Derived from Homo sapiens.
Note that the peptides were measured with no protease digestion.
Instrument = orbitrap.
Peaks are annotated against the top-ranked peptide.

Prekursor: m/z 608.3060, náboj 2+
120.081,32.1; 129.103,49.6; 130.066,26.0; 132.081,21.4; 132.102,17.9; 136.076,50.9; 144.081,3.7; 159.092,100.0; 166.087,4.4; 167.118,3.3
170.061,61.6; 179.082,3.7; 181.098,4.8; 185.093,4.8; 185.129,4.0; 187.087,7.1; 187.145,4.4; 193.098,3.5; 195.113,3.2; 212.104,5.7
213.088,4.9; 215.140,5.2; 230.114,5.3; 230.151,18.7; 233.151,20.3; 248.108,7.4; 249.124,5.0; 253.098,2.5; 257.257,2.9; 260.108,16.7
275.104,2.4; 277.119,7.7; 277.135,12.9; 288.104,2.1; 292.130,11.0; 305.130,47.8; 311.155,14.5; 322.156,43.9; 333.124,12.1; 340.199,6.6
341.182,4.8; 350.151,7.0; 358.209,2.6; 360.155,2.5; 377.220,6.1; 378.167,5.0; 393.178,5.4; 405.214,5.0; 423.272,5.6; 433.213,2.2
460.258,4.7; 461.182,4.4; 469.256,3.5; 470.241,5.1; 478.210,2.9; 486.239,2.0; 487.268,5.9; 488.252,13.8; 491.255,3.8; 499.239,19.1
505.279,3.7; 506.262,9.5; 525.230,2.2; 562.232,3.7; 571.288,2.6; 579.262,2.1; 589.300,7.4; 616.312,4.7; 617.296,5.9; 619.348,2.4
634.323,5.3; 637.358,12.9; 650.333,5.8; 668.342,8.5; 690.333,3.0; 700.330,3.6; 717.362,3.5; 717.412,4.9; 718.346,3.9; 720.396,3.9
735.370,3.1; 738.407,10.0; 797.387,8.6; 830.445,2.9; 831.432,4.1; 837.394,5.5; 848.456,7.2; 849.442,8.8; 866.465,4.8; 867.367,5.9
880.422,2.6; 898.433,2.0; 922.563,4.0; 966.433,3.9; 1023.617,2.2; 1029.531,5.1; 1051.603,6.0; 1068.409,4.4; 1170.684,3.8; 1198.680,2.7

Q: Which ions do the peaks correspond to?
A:
ion	m/z
y1 +L	132.102
y2 +T	233.151
y5 +KFE	637.358
y6 +T	738.407
y7 +Q	866.465
y8 +Y	1029.531
b2 +WY	350.151
b3 +Q	478.210
b4 +T	579.262
y2-H2O	215.140
y4-H2O	491.255
y5-H2O	619.348
y6-H2O	720.396
y7-H2O	848.456
y7-NH3	849.442
y8-H2O^2+	506.262
b3-NH3	461.182
b4-NH3	562.232
b5-NH3	690.333
b6-NH3	837.394
b7-NH3	966.433
a2	322.156
int QTK-H2O	340.199
int QTK	358.209
int FET-H2O	360.155
int TKF	377.220
int FET	378.167
int YQT	393.178
int KFE	405.214
int QTKF	505.279
imm(F)	120.081
imm(Y)	136.076
imm(W)	159.092

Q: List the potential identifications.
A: WYQTKFETL
Confidence: 99%